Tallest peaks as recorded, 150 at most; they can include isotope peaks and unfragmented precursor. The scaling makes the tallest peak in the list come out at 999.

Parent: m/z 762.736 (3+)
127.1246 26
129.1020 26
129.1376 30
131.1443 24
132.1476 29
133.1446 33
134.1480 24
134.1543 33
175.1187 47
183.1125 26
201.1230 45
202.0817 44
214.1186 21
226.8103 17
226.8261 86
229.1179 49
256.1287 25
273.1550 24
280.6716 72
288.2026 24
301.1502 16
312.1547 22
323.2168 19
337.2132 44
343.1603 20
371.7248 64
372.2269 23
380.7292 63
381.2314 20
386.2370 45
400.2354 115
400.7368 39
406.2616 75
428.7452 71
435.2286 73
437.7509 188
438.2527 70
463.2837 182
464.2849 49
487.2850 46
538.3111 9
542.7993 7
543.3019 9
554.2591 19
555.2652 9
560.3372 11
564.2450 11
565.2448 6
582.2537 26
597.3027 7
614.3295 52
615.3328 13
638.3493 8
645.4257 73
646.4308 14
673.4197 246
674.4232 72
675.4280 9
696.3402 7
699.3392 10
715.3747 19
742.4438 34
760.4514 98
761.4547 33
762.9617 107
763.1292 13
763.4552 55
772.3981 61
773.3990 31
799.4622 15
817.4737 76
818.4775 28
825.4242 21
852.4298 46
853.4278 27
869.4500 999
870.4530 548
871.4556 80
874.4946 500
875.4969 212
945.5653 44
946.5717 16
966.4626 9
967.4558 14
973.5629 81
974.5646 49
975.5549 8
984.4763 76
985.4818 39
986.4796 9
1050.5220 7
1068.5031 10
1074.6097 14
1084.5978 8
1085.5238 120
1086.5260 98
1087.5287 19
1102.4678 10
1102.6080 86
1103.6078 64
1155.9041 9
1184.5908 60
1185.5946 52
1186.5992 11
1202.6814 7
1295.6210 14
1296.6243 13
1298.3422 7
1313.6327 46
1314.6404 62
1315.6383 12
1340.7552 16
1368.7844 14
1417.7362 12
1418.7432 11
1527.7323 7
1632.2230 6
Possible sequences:
1. (tmtpro)-TGPLSGGVEVTDPGTYYLR, probability 99%
Mods: a TMTpro tag on the N-terminus
Theoretical neutral mass: 2285.1864 Da
Explained intensity: 79%
Backbone bonds with an ion: 17 of 18
Taxon: Bdellovibrio bacteriovorus
Neutral mass: 2285.186 Da
Order taken from the database: none
Peaks accounted for: y1 (175.1187); y2 (288.2026); y4 (614.3295); y5 (715.3747); y6 (772.3981); y7 (869.4500); y7++ (435.2286); y8 (984.4763); y9 (1085.5238); y10 (1184.5908); y11 (1313.6327); b1 (406.2616); b2 (463.2837); b3 (560.3372); b4 (673.4197); b5 (760.4514); b6 (817.4737); b7 (874.4946); b8 (973.5629); b9 (1102.6080); b12 (1417.7362); y4-NH3 (597.3027); y7-NH3 (852.4298); y8-H2O (966.4626); y8-NH3 (967.4558); y9-NH3 (1068.5031); y11-H2O (1295.6210); b5-H2O (742.4438); b6-H2O (799.4622); b9-H2O (1084.5978); a4 (645.4257); a8 (945.5653); a9 (1074.6097); internal-LS-H2O (183.1125); internal-LS (201.1230); internal-SGG (202.0817); internal-GGV (214.1186); internal-VE (229.1179); internal-PGT (256.1287); internal-SGGV (301.1502); internal-GGVE (343.1603); internal-PGTYY (582.2537); tag reporter (127.1246); tag reporter (129.1376); tag reporter (131.1443); tag reporter (132.1476); tag reporter (133.1446); tag reporter (134.1480); tag reporter (134.1543); b2 M+1 (464.2849); y4 M+1 (615.3328); a4 M+1 (646.4308); b4 M+1 (674.4232); b4 M+2 (675.4280); b5 M+1 (761.4547); y6 M+1 (773.3990); b6 M+1 (818.4775); y7-NH3 M+1 (853.4278); y7 M+1 (870.4530); y7 M+2 (871.4556); b7 M+1 (875.4969); a8 M+1 (946.5717); b8 M+1 (974.5646); y8 M+1 (985.4818); y8 M+2 (986.4796); y9 M+1 (1086.5260); y9 M+2 (1087.5287); b9 M+1 (1103.6078); y10 M+1 (1185.5946); y10 M+2 (1186.5992); y11-H2O M+1 (1296.6243); y11 M+1 (1314.6404); y11 M+2 (1315.6383); b12 M+1 (1418.7432)

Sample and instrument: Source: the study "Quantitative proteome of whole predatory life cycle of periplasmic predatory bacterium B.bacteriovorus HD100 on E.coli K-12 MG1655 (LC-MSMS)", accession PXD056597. Species: Bdellovibrio bacteriovorus HD100. Recorded for this sample: strain: HD100 and K-12 MG1655; material: cell pellet; genotype: wild type; medium: Ca/HEPES buffer. Digestion protease: trypsin. The mass spectrometer was Orbitrap Fusion Lumos.